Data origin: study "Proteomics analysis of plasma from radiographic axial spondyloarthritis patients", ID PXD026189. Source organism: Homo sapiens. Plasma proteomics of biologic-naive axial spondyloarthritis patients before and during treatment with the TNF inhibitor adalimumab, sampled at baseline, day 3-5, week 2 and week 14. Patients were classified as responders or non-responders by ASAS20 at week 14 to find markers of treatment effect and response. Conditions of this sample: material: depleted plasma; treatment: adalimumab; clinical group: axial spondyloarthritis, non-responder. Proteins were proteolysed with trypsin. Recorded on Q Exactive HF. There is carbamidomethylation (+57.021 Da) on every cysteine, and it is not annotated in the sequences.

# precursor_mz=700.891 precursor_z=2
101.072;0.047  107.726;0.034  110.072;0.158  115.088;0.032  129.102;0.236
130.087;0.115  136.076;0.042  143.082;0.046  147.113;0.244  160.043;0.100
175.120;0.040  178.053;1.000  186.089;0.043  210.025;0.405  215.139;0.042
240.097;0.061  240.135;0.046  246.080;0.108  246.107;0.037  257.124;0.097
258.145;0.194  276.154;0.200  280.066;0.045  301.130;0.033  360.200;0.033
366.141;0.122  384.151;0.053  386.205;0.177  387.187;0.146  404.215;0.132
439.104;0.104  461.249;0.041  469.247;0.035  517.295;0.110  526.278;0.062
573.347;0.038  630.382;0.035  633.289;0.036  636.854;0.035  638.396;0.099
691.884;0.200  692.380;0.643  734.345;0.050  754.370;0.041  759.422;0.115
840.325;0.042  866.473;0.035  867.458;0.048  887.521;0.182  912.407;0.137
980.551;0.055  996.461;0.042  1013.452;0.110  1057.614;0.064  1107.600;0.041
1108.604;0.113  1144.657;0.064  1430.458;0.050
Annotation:
  147.113 y1 +K
  276.154 y2 +E
  404.215 y3 +Q
  517.295 y4 +I
  630.382 y5 +I
  759.422 y6 +E
  887.521 y7 +K
  1057.614 y9 +GI
  1144.657 y10 +S
  636.854 y12^2 +GA
  186.089 b2 +QG
  257.124 b3 +A
  386.205 b8^2
  129.102 y1-H2O
  130.087 y1-NH3
  258.145 y2-H2O
  387.187 y3-NH3
  240.097 b3-NH3
  384.151 b5-NH3
  754.370 b8-NH3
  866.473 b9-H2O
  867.458 b9-NH3
  980.551 b10-NH3
  1107.600 b11-H2O
  1108.604 b11-NH3
  101.072 a1
  691.884 prec-H2O^2
  692.380 prec-NH3^2
Best candidate: QGASGIKEIIQEK
Estimated probability: 0.99
Calculated monoisotopic mass: 1399.7671 Da
Backbone bonds with an ion: 11 of 12
Source protein: Vitamin K-dependent protein S (PROS1, P07225)
Measured neutral mass: 1399.767 Da
Order not shown by the fragments: G5-I6